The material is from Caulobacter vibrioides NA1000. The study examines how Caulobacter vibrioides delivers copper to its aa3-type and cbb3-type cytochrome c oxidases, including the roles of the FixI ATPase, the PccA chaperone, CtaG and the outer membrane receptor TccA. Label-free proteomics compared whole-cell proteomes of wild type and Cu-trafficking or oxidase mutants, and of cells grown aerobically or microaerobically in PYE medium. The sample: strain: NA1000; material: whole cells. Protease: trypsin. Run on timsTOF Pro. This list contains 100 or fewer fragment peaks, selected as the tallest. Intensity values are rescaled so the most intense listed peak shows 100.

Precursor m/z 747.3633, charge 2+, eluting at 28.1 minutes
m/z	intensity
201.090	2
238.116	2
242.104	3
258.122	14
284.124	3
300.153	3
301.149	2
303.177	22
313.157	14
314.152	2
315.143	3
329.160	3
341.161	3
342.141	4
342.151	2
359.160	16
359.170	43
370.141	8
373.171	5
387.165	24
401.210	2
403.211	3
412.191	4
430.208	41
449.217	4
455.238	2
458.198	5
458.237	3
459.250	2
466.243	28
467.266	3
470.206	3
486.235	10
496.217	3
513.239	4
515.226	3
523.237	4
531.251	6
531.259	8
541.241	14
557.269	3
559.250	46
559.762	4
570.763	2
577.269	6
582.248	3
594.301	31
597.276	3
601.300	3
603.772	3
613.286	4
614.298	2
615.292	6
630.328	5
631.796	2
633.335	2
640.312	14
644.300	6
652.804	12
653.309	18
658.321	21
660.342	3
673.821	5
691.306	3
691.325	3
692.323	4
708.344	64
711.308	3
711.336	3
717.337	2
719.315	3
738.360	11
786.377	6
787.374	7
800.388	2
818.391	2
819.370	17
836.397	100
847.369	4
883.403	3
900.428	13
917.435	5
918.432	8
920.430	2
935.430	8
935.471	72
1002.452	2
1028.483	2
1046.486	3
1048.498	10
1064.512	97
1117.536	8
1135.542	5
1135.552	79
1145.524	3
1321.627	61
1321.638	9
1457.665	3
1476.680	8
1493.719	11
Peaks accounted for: y2 303.18; y3 466.24; y4 594.30; y5 708.34; y6 836.40; y7 935.47; y8 1064.51; y9 1135.55; y10 1321.63; b3 359.17; b4 430.21; b5 559.25; b6 658.32; b7 786.38; b8 900.43; b9 1028.48; y3-NH3 449.22; y4-NH3 577.27; y5-NH3 691.33; y6-NH3 819.37; y7-NH3 918.43; y9-H2O 1117.54; y9-NH3²⁺ 559.76; y10-NH3²⁺ 652.80; b3-H2O 341.16; b5-H2O 541.24; b6-H2O 640.31; b8-NH3 883.40; a5 531.26; a6 630.33; parent-H2O²⁺ 738.36; parent 1493.72; int(AW) 258.12; int(AWA) 329.16; int(WAE) 387.17; int(WAEV) 486.24; y10-NH3²⁺ iso1 653.31
Ranking:
1. TAWAEVQNQYQR (confidence 99%)
Formula: C65H96N20O21
Error: +4.1 ppm
Bonds covered: 9 of 11
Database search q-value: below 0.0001
Organism: Caulobacter vibrioides
Measured neutral mass: 1492.712 Da
Residues the ladder does not order: T1-A2, Q11-R12